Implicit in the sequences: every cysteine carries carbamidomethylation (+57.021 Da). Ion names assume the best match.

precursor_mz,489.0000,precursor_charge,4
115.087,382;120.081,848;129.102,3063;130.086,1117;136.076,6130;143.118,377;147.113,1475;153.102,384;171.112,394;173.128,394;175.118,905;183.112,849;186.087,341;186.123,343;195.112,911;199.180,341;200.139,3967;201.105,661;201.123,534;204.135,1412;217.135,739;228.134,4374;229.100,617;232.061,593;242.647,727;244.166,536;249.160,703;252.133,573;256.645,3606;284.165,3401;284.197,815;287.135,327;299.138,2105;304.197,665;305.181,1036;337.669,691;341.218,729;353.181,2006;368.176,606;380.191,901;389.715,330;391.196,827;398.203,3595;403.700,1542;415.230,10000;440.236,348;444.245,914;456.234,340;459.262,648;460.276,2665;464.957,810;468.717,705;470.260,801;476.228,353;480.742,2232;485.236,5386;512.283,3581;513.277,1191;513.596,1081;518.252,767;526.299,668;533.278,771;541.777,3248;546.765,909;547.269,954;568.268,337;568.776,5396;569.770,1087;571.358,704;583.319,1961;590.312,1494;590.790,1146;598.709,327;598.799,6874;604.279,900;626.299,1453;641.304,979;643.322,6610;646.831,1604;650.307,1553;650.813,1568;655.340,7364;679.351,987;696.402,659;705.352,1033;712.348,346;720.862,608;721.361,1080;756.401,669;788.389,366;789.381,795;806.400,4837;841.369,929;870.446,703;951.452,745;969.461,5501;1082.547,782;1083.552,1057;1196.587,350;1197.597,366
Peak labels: 147.113 (y1 +K); 204.135 (y2 +G); 305.181 (y3 +T); 705.352 (y6 +DRE); 353.181 (y6++); 806.400 (y7 +T); 403.700 (y7++); 969.461 (y8 +Y); 485.236 (y8++); 1082.547 (y9 +L); 541.777 (y9++); 1196.587 (y10 +N); 598.799 (y10++); 655.340 (y11++ +I); 720.862 (y12++ +M); 415.230 (b4); 512.283 (b5 +P); 256.645 (b5++); 643.322 (b6 +M); 756.401 (b7 +I); 870.446 (b8 +N); 129.102 (y1-H2O); 130.086 (y1-NH3); 186.123 (y2-H2O); 788.389 (y7-H2O); 951.452 (y8-H2O); 476.228 (y8-H2O++); 646.831 (y11-NH3++); 712.348 (y12-NH3++); 398.203 (b4-NH3); 626.299 (b6-NH3); 186.087 (int GQ); 200.139 (int IN-CO); 201.105 (int PM-CO); 228.134 (int IN); 229.100 (int PM); 287.135 (int TGQ); 341.218 (int INL); 391.196 (int NLY); 136.076 (Imm-Y); 721.361 (y12++ iso1); 1083.552 (y9 iso1); 1197.597 (y10 iso1)
Matches:
1. KTGQPMINLYTDRETGK with an M+1 precursor: 90%
Intensity explained: 64%
From protein: RNA-binding protein FUS (FUS, P35637)
Protein positions: 316-332
Organism: Homo sapiens
Residues the ladder does not order: K1-Q4, D12-E14

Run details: This one is from Homo sapiens. The proteins underwent trypsin digestion. Fragmentation = HCD.